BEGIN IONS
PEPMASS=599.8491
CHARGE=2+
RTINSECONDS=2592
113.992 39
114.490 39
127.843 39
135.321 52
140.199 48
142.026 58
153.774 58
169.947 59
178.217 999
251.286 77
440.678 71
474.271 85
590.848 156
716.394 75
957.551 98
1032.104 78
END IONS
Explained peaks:
* 474.27 = y4
* 716.39 = y5
* 957.55 = y7
* 590.85 = parent-H2O(2+)
Rank 1: QLLQK[GG]AVER, strong, 90%
Modifications: a diglycine remnant of ubiquitin on K5 | Formula: C51H91N17O16 | Theoretical neutral mass: 1197.6830 Da | Bond coverage: 3 of 8 | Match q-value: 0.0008 | Observed mass: 1197.684 Da | Residues the ladder does not order: Q1-L2, L3-Q4, A6-R9

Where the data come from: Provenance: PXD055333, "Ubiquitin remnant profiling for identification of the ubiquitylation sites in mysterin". Organism(s): Homo sapiens. Sample conditions: strain: HEK293T; material: cells; genotype: mysterin RING finger and RZ finger mutant (H4014N/H4509A) overexpression; extract: K-ε-GG ubiquitin remnant peptide enrichment. Digested with trypsin. Note that the data were acquired on Orbitrap Fusion Lumos with HCD fragmentation.